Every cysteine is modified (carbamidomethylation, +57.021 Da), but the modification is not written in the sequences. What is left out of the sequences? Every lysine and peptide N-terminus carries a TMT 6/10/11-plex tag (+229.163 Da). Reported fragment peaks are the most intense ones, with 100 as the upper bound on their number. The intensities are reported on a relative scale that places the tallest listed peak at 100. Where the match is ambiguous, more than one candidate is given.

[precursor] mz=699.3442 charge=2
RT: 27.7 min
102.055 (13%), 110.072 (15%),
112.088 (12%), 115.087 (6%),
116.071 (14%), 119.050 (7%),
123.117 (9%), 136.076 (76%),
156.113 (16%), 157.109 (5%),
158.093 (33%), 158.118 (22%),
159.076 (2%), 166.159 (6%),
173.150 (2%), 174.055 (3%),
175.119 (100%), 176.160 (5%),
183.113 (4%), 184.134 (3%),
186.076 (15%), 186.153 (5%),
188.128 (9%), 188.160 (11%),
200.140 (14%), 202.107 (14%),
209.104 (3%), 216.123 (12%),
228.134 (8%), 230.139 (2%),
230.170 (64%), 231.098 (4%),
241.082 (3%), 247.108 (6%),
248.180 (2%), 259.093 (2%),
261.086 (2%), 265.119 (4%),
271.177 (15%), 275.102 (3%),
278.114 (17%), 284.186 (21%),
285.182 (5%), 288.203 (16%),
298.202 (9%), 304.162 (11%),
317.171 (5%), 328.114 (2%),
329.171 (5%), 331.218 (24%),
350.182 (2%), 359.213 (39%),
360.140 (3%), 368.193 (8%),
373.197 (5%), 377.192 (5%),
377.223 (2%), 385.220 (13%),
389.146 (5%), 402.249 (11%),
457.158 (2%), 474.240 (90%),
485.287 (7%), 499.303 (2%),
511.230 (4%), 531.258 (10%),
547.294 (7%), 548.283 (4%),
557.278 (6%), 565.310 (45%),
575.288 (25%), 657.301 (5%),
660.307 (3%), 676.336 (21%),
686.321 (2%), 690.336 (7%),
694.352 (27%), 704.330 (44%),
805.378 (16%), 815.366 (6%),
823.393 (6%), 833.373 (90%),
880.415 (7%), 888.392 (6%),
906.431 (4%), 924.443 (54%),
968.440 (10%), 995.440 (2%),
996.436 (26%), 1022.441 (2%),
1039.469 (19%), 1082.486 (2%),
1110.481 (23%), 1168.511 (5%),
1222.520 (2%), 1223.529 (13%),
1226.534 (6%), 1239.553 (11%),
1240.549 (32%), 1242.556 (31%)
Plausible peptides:
1. EDTEEYNLR [confident]
Precursor error: +4.7 ppm
Explained intensity: 70%
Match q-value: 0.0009
Neutral mass: 1396.674 Da
Peak annotations: 175.12 y1+, 474.24 b2+, 833.37 b5+, 136.08 imm Y, 230.17 cleaved tag, 924.44 y7+, 565.31 y4+, 704.33 b4+, 359.21 b1+, 158.09 y1-NH3+, 694.35 y5+, 996.44 b6+, 575.29 b3+, 331.22 a1+, 1110.48 b7+, 676.34 y5-H2O+, 1039.47 y8+, 278.11 int. YN, 288.20 y2+, 805.38 y6-H2O+, 271.18 y2-NH3+, 200.14 int. NL-CO, 385.22 y3-NH3+, 102.06 imm E, 112.09 imm R-NH3, 402.25 y3+, 968.44 a6+, 228.13 int. NL, 690.34 precursor-H2O++, 547.29 a3+, 557.28 b3-H2O+, 815.37 b5-H2O+, 823.39 y6+, 157.11 y1-H2O+, 231.10 int. TE, 906.43 y7-H2O+, 511.23 y8-H2O++, 548.28 y4-NH3+, 241.08 int. EE-H2O, 360.14 int. TEE, 259.09 int. EE, 686.32 b4-H2O+, 1022.44 y8-NH3+, 1082.49 a7+

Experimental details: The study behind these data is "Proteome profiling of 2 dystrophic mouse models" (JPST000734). This one is from Mus musculus. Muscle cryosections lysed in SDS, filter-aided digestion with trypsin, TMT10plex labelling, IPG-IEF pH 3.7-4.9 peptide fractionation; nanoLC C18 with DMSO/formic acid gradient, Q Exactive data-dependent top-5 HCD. The digest was prepared with trypsin. Fragmentation by HCD; spectra measured on Q Exactive.